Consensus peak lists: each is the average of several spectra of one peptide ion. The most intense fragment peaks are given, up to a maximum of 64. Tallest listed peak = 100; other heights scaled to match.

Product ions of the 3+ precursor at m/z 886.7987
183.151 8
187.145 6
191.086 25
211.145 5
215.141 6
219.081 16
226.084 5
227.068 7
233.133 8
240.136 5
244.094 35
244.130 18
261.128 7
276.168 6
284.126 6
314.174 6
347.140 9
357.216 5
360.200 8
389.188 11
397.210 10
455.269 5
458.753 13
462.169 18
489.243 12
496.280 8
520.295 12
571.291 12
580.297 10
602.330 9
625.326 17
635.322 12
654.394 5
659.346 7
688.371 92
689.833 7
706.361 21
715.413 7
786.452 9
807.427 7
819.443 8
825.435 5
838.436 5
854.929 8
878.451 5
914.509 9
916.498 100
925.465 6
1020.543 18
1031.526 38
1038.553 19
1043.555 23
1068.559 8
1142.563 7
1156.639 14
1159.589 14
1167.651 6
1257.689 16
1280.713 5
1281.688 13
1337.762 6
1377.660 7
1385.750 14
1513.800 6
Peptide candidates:
- SMEQRIRMLQQTIEQALLEQGR	99%
PTMs: none
Elemental formula: C110H192N36O36S2
Bonds covered: 12 of 21
Protein's organism: Escherichia coli
Assigned peaks:
a2: 191.086
y9: 1043.555
y11: 1257.689
b2: 219.081
y12: 1385.750
y10: 1156.639
y4: 489.243
y5: 602.330
y8: 914.509
y7: 786.452
y3: 360.200
y6: 715.413
y13: 1513.800

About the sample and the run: Taxon: Escherichia coli. The data were collected using HCD fragmentation.